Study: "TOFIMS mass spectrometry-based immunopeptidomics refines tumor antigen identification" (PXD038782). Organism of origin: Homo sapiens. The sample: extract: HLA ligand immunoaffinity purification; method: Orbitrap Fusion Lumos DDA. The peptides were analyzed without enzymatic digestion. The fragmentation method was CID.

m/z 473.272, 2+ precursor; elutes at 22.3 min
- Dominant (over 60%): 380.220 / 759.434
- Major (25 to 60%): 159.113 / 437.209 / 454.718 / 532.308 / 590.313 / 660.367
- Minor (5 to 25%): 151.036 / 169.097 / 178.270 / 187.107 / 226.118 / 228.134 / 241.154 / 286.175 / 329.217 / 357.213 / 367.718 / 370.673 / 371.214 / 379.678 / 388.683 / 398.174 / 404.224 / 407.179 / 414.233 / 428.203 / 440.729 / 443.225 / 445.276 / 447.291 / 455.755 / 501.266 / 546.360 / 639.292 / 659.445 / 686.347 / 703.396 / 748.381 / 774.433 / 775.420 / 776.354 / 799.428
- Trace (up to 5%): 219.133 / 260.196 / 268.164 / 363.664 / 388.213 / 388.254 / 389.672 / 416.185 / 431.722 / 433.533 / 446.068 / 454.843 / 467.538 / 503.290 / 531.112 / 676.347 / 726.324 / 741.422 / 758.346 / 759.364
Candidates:
1. SVVQSGQLK: 0.99
Modifications: none; Molecular formula: C40H72N12O14; Calculated monoisotopic mass: 944.5291 Da; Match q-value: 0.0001; Species: Homo sapiens; Order taken from the database: S1-V2
Fragment annotation: a2 159.113, b2-H2O 169.097, b2 187.107, internal VQ 228.134, y2 260.196, b3-H2O 268.164, b3 286.175, y7-H2O^2 371.214, y7^2 380.220, y3 388.254, b4 414.233, y4 445.276, b5 501.266, y5 532.308, y6 660.367, b7 686.347, y7-H2O 741.422, y7 759.434, b8 799.428
Further peaks fit a co-eluting peptide: APSM(+15.99)VHSSL (2+, m/z 472.73): y2 219.133, y4 443.225, b6 639.292, b7 726.324, y7 776.354